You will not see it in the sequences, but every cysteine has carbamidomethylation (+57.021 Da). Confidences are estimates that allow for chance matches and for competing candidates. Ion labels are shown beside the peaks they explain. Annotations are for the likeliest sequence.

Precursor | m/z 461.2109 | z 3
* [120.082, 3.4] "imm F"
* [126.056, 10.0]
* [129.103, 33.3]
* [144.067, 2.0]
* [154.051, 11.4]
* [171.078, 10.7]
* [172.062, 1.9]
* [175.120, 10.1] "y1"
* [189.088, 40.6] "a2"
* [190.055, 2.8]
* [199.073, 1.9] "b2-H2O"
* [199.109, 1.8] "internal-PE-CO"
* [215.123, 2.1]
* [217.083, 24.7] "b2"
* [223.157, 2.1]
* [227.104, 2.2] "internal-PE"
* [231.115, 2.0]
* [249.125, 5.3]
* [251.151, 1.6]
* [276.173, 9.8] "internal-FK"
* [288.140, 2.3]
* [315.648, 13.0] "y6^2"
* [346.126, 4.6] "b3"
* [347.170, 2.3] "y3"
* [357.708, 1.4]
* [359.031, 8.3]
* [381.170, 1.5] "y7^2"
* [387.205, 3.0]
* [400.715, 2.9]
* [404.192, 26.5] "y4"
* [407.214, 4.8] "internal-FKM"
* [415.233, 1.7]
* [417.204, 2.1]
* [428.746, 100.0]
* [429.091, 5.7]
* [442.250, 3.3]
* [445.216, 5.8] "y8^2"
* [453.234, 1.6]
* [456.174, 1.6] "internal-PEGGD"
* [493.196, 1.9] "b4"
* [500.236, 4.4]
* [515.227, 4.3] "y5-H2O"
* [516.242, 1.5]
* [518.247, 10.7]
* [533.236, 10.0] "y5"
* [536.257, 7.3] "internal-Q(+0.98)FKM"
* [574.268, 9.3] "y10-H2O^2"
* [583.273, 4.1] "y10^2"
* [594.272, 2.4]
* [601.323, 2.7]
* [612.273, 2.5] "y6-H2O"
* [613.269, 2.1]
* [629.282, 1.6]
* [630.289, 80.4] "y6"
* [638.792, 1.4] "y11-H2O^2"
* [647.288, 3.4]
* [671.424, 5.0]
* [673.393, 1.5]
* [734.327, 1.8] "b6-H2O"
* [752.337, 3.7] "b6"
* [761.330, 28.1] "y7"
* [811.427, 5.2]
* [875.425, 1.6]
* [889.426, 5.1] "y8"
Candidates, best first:
1. SEQ(+0.98)FKMPEGGDR 99%
Mods: deamidation on Q3
Formula: C57H88N16O22S
Monoisotopic mass: 1380.5980 Da
Precursor error: +9.3 ppm
Share of listed intensity explained: 55%
Bonds covered: 9 of 11
Protein: X antigen family member 3 (XAGE3, Q8WTP9)
Protein positions: 96-107
Neutral mass: 1380.611 Da
Stretches of unproven order: S1-E2, G10-D11

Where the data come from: Organism: Homo sapiens. The proteins underwent trypsin digestion. Fragmentation method: HCD.